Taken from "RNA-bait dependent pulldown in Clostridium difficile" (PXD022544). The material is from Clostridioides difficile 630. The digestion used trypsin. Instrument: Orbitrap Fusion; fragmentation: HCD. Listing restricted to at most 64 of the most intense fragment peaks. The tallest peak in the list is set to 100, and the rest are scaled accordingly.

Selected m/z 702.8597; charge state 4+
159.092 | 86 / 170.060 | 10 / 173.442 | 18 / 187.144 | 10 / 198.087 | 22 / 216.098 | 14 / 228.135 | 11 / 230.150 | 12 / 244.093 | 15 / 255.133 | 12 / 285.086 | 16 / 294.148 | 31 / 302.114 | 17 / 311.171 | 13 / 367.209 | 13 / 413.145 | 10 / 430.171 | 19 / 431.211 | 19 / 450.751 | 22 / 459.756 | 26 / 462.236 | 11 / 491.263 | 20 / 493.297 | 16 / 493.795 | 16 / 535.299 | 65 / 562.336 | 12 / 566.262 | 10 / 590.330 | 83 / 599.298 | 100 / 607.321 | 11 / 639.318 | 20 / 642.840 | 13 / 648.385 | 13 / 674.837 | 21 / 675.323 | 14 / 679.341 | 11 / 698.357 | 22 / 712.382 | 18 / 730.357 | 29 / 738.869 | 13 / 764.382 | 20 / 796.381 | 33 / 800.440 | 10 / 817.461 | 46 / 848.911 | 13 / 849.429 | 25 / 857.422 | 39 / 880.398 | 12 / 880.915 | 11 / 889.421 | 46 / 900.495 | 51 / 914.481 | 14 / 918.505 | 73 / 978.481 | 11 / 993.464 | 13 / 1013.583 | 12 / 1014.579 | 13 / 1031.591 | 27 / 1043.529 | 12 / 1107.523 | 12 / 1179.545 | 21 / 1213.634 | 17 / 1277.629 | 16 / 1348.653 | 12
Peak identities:
294.15: y2 +M(+15.99)K
431.21: y3 +H
599.30: y5 +PA
712.38: y6 +L
978.48: y8 +EH
1107.52: y9 +E
1277.63: y11 +GL
639.32: y11++
674.84: y12++ +A
738.87: y13++ +Q
796.38: y14++ +D
889.42: y15++ +W
491.26: b5
590.33: b6 +V
817.46: b8 +LN
918.51: b9 +T
459.76: b9++
1031.59: b10 +I
230.15: y2-CH4SO
367.21: y3-CH4SO
535.30: y5-CH4SO
648.39: y6-CH4SO
914.48: y8-CH4SO
1043.53: y9-CH4SO
1213.63: y11-CH4SO
607.32: y11-CH4SO++
642.84: y12-CH4SO++
730.36: y13-NH3++
764.38: y14-CH4SO++
857.42: y15-CH4SO++
880.92: y15-NH3++
900.50: b9-H2O
450.75: b9-H2O++
1013.58: b10-H2O
562.34: a6
698.36: prec-H2O++++
198.09: internal NT-H2O
216.10: internal NT
228.14: internal LN
244.09: internal DQ
302.11: internal WD
430.17: internal WDQ
159.09: imm W
1014.58: b10-H2O isotope
Interpretation: KGGTFVLNTIWDQAGLEEHLPAHM(+15.99)K (99%)
Modifications: oxidation on M24 | Calculated mass: 2807.4065 Da | Mass error: +1.1 ppm | Share of listed intensity explained: 81% | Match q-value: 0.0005 | Protein match: Pyruvate:ferredoxin oxidoreductase (pfo, Q183B6) | Location: 505-529 | Precursor neutral mass: 2807.410 Da